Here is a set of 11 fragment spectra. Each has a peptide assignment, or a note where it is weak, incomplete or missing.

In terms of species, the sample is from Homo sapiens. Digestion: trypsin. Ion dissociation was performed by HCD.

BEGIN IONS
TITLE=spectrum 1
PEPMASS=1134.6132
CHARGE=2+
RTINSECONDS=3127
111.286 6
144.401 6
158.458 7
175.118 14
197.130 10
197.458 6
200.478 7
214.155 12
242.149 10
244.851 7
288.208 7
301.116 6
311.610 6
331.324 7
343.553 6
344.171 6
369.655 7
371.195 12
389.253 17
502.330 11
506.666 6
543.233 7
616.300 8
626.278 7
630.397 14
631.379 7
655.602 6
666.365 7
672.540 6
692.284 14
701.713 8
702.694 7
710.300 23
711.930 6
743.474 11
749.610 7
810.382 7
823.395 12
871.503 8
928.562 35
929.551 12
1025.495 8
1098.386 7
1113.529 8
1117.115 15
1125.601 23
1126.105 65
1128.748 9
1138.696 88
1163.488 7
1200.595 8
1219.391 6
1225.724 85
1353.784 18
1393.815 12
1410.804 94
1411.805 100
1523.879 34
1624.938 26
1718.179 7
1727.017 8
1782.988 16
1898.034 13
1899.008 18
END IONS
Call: QLEN(deam)GTTLGQSPLGQIQLTIR (very strong, 98%)
Precursor neutral mass: 2267.212 Da; Order not fixed by the main ion series: Q1-L2, P12-L13, G14-Q15
Peak annotations:
ion	m/z
y1	175.118
a2	214.155
b2	242.149
y2	288.208
b3	371.195
y3	389.253
y4	502.330
b5	543.233
b6-H2O	626.278
y5	630.397
y6	743.474
y8	928.562
b10-H2O	1025.495
parent-H2O^2	1125.601
parent-NH3^2	1126.105
y10	1138.696
y11	1225.724
y12	1353.784
y13	1410.804
y13+i	1411.805
y14	1523.879
y15	1624.938
y17	1782.988
y18	1898.034

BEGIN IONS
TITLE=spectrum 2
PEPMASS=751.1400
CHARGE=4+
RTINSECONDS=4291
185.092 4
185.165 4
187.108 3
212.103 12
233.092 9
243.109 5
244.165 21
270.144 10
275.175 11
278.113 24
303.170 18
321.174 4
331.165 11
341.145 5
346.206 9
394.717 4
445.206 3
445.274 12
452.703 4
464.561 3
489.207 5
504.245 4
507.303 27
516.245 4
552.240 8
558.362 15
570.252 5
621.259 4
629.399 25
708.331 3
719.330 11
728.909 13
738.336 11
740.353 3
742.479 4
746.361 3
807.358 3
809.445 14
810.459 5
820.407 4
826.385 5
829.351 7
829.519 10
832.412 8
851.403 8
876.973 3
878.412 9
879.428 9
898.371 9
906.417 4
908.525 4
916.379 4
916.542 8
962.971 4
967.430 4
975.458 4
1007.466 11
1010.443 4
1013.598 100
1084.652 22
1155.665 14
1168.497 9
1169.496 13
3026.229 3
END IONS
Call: YNPNPDQSVSVTVTTNQAAPSSIALVQAK isolated at M+1 (strong, 85%) or something else (very weak, 15%)
Precursor neutral mass: 3000.531 Da (M+1 peak); Order not fixed by the main ion series: Y1-N2, P3-N4, P5-Q7, V9-Q17, Q27-K29
Peak annotations:
ion	m/z
PS internal	185.092
SV internal	187.108
NP internal	212.103
NQ internal	243.109
b2	278.113
PDQ internal	341.145
y3	346.206
TTNQ internal	445.206
y4	445.274
b4	489.207
y10^2	507.303
PNPDQ internal	552.240
y5	558.362
y6	629.399
y7	742.479
b7	829.351
y8	829.519
b8-H2O	898.371
b8	916.379
y9	916.542
y10	1013.598
y11	1084.652
y12	1155.665

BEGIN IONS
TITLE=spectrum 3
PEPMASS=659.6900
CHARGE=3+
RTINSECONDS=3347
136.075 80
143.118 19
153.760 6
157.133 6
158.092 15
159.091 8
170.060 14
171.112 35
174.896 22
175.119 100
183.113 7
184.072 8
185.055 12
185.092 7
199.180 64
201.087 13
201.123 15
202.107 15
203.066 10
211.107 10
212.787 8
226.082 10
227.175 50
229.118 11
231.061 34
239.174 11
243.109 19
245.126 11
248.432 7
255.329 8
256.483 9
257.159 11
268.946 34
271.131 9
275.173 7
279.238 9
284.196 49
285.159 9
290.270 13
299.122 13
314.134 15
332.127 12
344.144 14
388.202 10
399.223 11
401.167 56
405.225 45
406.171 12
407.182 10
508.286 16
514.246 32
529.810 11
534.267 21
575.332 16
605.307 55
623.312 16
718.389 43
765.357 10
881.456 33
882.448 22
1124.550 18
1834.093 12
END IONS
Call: DDIGIILINQYIAEMVR isolated at M+1 (strong, 90%)
Precursor neutral mass: 1976.048 Da (M+1 peak); Order not fixed by the main ion series: I6-Q10, M15-V16
Peak annotations:
ion	m/z
imm. Y	136.075
IG-CO internal	143.118
y1-NH3	158.092
IG internal	171.112
y1	175.119
II-CO internal	199.180
AE internal	201.087
DI-CO internal	201.123
a2	203.066
II internal	227.175
DI internal	229.118
b2	231.061
NQ internal	243.109
y2-NH3	257.159
IGI internal	284.196
AEM internal	332.127
b3	344.144
y3-NH3	388.202
DIGI internal	399.223
b4	401.167
y3	405.225
NQY internal	406.171
b5	514.246
y4	534.267
y5	605.307
y6	718.389
y7	881.456

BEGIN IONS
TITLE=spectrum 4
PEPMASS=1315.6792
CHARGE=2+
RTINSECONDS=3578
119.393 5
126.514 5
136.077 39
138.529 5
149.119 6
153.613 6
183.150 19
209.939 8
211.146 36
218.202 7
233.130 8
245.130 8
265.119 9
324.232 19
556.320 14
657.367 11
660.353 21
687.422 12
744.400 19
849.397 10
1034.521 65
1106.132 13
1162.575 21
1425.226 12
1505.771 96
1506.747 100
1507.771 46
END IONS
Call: SSYTPLLSYIPFVQPNYPYPQR (weak, 60%) or something else (weak, 40%)
Precursor neutral mass: 2629.344 Da
Peak annotations:
ion	m/z
imm. Y	136.077
PL-CO internal	183.150
PL internal	211.146
PF internal	245.130
YT internal	265.119
y5	660.353
b7-H2O	744.400
y8	1034.521
y9	1162.575
y12	1505.771

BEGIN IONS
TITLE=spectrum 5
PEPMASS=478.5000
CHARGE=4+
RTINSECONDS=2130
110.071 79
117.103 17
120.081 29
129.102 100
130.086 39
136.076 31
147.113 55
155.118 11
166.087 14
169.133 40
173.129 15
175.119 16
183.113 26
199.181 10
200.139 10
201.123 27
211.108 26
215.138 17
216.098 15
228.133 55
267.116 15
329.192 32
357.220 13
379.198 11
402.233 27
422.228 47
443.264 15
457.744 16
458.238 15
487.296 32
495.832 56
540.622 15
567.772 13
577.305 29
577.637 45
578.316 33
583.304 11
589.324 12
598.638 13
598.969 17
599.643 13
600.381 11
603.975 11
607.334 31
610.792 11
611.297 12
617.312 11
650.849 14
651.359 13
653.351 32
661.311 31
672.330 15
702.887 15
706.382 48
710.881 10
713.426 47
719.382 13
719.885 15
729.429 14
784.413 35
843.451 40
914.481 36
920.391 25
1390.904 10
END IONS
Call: VQVM(ox)HSSIVAHQNFGLK (strong, 90%)
Precursor neutral mass: 1909.971 Da; Order not fixed by the main ion series: V1-Q2, V3-M4, S7-V9, Q12-L16
Peak annotations:
ion	m/z
imm. H	110.071
imm. F	120.081
y1-H2O	129.102
y1-NH3	130.086
y1	147.113
a2	200.139
b2-NH3	211.108
b2	228.133
y7^2	422.228
y8^2	457.744
a5	583.304
y11^2	607.334
b5	611.297
y12^2	650.849
y6	706.382
y13-NH3^2	710.881
y13^2	719.382
y13^2+i	719.885
y7	843.451
y8	914.481

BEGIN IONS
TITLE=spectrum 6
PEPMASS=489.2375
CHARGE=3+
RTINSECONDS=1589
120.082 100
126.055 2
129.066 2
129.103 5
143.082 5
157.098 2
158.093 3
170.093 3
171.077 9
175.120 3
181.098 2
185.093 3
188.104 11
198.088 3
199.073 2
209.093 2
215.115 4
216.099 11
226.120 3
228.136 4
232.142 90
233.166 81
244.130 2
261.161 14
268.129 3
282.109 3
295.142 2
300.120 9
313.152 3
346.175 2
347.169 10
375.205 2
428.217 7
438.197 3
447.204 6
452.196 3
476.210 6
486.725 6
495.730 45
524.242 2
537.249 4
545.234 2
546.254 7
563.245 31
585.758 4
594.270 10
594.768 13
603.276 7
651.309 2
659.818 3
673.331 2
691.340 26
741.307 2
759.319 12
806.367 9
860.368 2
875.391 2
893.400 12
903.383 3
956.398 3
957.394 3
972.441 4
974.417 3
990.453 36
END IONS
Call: FLNTPSDKSEDGR (very strong, 99%)
Precursor neutral mass: 1464.691 Da; Order not fixed by the main ion series: none
Peak annotations:
ion	m/z
imm. F	120.082
PS-CO internal	157.098
y1-NH3	158.093
y1	175.120
PS internal	185.093
NT-CO internal	188.104
NT-H2O internal	198.088
y2-NH3	215.115
NT internal	216.099
LN internal	228.136
y2	232.142
a2	233.166
DK internal	244.130
b2	261.161
PSD-H2O internal	282.109
NTP-H2O internal	295.142
PSD internal	300.120
NTP internal	313.152
y6^2	346.175
y3	347.169
b3	375.205
PSDK internal	428.217
y8-H2O^2	438.197
y8^2	447.204
y4	476.210
y9-H2O^2	486.725
y9^2	495.730
y10-H2O^2	537.249
y5-H2O	545.234
y10^2	546.254
y5	563.245
y11-H2O^2	594.270
y11-NH3^2	594.768
y11^2	603.276
y12-NH3^2	651.309
y12^2	659.818
y6-H2O	673.331
y6	691.340
y7	806.367
y8-H2O	875.391
y8	893.400
y9-H2O	972.441
y9	990.453

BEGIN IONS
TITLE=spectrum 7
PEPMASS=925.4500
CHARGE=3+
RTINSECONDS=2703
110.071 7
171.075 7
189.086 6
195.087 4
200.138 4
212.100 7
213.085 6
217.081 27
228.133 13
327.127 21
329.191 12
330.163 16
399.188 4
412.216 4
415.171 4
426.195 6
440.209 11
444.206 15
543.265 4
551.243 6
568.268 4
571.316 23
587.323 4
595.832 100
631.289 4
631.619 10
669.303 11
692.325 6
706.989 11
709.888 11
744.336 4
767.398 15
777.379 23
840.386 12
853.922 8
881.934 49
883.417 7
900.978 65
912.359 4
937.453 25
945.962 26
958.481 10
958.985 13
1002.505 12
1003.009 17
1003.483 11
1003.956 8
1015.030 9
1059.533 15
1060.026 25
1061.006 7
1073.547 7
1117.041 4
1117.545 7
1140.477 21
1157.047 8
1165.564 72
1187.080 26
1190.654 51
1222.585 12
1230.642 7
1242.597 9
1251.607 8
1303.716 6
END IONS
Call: TDLNPDNLQGGDDLDPNYVLSSRVR isolated at M+1 (strong, 90%)
Precursor neutral mass: 2773.328 Da (M+1 peak); Order not fixed by the main ion series: T1-D2, G10-D12, L14-D15, P16-R25
Peak annotations:
ion	m/z
a2	189.086
LN-CO internal	200.138
NP internal	212.100
PD internal	213.085
b2	217.081
LN internal	228.133
NPD internal	327.127
b3	330.163
b4-H2O	426.195
DLNP internal	440.209
b4	444.206
PDNLQ internal	568.268
y5-NH3	587.323
y10^2	595.832
y12^2	709.888
y13^2	767.398
y16^2	881.934
b8	883.417
y17-NH3^2	937.453
y17^2	945.962
y18^2	1002.505
y18^2+i	1003.009
y19^2	1059.533
y19^2+i	1060.026
y20^2	1117.041
y20^2+i	1117.545
y21-NH3^2	1157.047
y21^2	1165.564
y10	1190.654
y22^2	1222.585

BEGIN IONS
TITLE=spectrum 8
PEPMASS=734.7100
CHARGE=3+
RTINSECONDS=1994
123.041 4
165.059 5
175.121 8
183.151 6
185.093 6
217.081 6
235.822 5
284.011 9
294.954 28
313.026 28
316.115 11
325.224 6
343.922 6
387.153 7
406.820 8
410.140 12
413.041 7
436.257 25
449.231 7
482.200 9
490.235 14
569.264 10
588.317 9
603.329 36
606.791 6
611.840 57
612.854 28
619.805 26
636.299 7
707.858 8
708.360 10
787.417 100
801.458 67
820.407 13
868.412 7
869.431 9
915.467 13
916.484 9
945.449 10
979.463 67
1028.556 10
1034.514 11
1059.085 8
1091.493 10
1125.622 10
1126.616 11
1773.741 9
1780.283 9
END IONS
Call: LQQQHSEQPPLQPSPVMTR isolated at M+1 (strong, 90%)
Precursor neutral mass: 2201.108 Da (M+1 peak); Order not fixed by the main ion series: L1-Q8, P13-S14, P15-T18
Peak annotations:
ion	m/z
y1	175.121
PS internal	185.093
SE internal	217.081
QPPL internal	436.257
y8-H2O^2	449.231
QHSE internal	482.200
b8^2	490.235
y5	603.329
y11^2	611.840
b12^2	707.858
b12^2+i	708.360
y7	787.417
y8	915.467
b8	979.463
y9	1028.556
y10	1125.622
y10+i	1126.616

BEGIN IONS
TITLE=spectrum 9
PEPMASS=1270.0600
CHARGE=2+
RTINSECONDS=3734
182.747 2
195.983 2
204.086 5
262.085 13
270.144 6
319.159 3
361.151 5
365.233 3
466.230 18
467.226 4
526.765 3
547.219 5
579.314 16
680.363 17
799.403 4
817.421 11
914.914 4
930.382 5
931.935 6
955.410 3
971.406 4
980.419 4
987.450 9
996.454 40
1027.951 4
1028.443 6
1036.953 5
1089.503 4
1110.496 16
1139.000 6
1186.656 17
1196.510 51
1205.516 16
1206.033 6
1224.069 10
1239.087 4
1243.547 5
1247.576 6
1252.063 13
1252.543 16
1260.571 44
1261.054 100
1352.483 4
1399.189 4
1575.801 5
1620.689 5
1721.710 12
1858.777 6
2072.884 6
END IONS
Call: TC(cam)VADESAENC(cam)DK(ac)SLHTLFGDK (strong, 90%)
Precursor neutral mass: 2538.105 Da; Order not fixed by the main ion series: T1-C2, A4-D5, E6-D12, K13-L15, G20-K22
Peak annotations:
ion	m/z
b2	262.085
y3	319.159
b3	361.151
y4	466.230
b5	547.219
y5	579.314
y6	680.363
y7-H2O	799.403
y7	817.421
b16^2	930.382
b18-H2O^2	1028.443
parent-H2O^2	1261.054
b12	1352.483

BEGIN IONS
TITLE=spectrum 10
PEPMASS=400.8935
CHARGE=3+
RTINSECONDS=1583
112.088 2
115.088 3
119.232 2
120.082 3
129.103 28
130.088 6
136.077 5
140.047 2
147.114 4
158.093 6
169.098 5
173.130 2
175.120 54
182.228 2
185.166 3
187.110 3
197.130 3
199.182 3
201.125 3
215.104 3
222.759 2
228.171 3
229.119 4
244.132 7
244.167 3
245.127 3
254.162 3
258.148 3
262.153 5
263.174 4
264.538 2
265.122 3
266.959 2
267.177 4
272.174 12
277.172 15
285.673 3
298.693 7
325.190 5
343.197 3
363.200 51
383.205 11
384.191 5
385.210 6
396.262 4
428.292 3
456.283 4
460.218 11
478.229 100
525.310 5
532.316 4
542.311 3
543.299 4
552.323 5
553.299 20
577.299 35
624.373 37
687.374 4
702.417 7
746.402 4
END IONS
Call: VKVEPAVDTSR (strong, 90%)
Precursor neutral mass: 1199.659 Da; Order not fixed by the main ion series: V1-K2, V3-E4
Peak annotations:
ion	m/z
imm. R-NH3	112.088
y1-NH3	158.093
PA internal	169.098
y1	175.120
VD-CO internal	187.110
VE-CO internal	201.125
VD internal	215.104
b2	228.171
VE internal	229.119
y2-NH3	245.127
y2	262.153
b5^2	277.172
y3	363.200
b4	456.283
y4-H2O	460.218
y4	478.229
y5	577.299
b6	624.373

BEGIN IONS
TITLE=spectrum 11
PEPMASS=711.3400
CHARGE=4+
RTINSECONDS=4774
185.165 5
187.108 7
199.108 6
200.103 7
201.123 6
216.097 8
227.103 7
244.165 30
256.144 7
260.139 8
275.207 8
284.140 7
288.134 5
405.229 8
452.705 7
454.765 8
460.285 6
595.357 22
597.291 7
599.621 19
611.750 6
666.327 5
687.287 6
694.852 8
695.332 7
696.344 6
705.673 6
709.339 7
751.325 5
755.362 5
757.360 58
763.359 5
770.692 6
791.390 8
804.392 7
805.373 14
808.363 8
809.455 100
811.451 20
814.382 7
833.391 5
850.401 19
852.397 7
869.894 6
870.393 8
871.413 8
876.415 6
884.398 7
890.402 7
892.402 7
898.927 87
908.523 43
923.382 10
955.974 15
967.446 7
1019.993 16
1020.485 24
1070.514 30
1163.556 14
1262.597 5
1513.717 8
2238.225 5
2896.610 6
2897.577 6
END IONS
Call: SGAQATWTELPWPHEKVDGALC(cam)MEK isolated at M+1 (strong, 90%)
Precursor neutral mass: 2841.331 Da (M+1 peak); Order not fixed by the main ion series: S1-A3, A5-T6, E9-L10, P13-D18, G19-K25
Peak annotations:
ion	m/z
b3	216.097
y15^3	599.621
y13^2	757.360
y7	808.363
y21^3	833.391
y14^2	850.401
y15^2	898.927
y17^2	1019.993
y17^2+i	1020.485
y18^2	1070.514
y19^2	1163.556
y13	1513.717